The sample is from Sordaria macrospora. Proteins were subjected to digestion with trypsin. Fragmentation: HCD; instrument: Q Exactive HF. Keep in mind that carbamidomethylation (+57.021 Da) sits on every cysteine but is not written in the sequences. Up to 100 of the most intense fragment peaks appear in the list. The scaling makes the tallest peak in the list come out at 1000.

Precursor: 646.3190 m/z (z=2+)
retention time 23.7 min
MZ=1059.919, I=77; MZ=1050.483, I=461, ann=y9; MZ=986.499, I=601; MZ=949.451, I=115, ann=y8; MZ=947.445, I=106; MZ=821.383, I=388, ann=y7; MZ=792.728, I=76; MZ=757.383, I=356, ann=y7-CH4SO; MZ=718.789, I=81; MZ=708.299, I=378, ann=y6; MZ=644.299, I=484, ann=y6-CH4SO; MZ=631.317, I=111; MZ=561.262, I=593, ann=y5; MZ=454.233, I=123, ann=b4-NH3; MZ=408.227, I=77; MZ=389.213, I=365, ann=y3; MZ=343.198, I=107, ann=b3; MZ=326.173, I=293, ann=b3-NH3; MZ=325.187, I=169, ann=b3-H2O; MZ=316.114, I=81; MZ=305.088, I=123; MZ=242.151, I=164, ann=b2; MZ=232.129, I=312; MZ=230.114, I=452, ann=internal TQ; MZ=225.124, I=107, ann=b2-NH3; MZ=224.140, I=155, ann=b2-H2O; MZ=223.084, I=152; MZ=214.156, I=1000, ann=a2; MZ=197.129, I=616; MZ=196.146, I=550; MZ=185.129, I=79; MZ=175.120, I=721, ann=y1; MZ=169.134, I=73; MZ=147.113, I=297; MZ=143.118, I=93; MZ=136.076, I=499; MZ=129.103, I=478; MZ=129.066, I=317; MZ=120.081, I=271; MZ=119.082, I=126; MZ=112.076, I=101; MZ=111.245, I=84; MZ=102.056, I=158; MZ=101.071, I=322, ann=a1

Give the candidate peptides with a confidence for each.
1) QITQLM[Oxidation]GDVDR (prob. 0.99)

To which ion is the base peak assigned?
The ion observed at m/z 214.156 is a2. It represents the first 2 residues (QI), charge 1+, minus CO.

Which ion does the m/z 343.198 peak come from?
Assignment for m/z 343.198: b3, i.e. the first 3 residues (QIT), charge 1+.

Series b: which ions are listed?
b2 and b3.

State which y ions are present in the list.
y1, y3, y5, y6, y7, y8 and y9.